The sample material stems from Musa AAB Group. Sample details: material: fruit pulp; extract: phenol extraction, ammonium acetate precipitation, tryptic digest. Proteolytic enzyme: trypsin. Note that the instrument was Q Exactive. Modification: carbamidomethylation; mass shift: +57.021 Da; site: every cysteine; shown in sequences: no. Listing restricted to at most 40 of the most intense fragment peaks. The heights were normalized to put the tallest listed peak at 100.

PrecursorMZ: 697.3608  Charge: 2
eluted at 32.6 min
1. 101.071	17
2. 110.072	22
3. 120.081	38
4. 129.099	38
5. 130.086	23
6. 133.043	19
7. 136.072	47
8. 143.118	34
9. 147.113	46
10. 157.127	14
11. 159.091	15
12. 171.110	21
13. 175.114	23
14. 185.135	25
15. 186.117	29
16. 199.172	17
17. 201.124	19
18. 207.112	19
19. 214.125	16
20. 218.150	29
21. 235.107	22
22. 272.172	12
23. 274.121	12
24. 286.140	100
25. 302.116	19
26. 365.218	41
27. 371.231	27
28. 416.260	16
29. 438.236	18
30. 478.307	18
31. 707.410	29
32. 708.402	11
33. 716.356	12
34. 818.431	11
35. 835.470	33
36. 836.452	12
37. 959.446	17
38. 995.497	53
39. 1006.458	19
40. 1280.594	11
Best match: LGDLCQTQIFAK
Confidence: high, 99%
Close rivals: none
PTMs: only the fixed ones
Calculated monoisotopic mass: 1392.7071 Da
Precursor mass error: -0.1 ppm
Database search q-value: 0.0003
Observed mass: 1392.707 Da
Order taken from the database: L1-G2, T7-Q8
Labelled peaks:
- immonium Q, 101.071
- immonium F, 120.081
- y1-NH3+, 130.086
- immonium C(cam), 133.043
- a2+, 143.118
- y1+, 147.113
- b2+, 171.110
- y2-NH3+, 201.124
- y2+, 218.150
- internal LC, 274.121
- b3+, 286.140
- y3+, 365.218
- y4+, 478.307
- y6+, 707.410
- y7+, 835.470
- y8+, 995.497